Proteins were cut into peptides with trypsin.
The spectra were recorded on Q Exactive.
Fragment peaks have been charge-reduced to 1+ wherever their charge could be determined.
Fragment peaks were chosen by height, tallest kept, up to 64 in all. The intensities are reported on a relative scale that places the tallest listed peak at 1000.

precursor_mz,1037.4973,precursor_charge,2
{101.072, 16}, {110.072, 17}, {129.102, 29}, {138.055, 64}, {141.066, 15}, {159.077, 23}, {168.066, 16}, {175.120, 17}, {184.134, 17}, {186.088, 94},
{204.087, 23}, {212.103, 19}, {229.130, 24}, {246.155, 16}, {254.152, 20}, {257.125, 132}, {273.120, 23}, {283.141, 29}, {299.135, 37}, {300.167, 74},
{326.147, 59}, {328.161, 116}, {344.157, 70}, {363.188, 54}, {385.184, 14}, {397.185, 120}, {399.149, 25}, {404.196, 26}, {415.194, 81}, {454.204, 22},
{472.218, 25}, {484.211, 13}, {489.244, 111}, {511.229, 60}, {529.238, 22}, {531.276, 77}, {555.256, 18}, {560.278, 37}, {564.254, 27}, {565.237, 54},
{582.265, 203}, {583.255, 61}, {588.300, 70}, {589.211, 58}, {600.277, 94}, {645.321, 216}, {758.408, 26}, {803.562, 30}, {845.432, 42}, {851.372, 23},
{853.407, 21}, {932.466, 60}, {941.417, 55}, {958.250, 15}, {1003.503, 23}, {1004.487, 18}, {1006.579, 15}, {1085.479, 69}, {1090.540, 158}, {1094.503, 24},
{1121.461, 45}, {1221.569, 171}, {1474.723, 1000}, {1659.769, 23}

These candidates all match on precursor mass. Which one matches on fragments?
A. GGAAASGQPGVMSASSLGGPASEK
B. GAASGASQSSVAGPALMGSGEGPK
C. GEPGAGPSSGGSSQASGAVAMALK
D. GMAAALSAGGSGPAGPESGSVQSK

A

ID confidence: high
Peak assignments: 101.072 imm. Q, 129.102 y1-H2O, 141.066 internal AS-H2O, 159.077 internal AS, 186.088 b3, 212.103 internal GGP, 229.130 a4, 254.152 internal PGV, 257.125 b4, 273.120 internal SGQ, 283.141 internal GQP, 300.167 a5, 328.161 b5, 344.157 internal ASGQ, 363.188 y3, 397.185 b6-H2O, 415.194 b6, 454.204 b7-H2O, 472.218 b7, 531.276 y5, 582.265 b8-H2O, 583.255 b8-NH3, 588.300 y6, 600.277 b8, 645.321 y7, 758.408 y8, 845.432 y9, 853.407 b11, 932.466 y10, 1003.503 y11, 1090.540 y12, 1221.569 y13, 1474.723 y16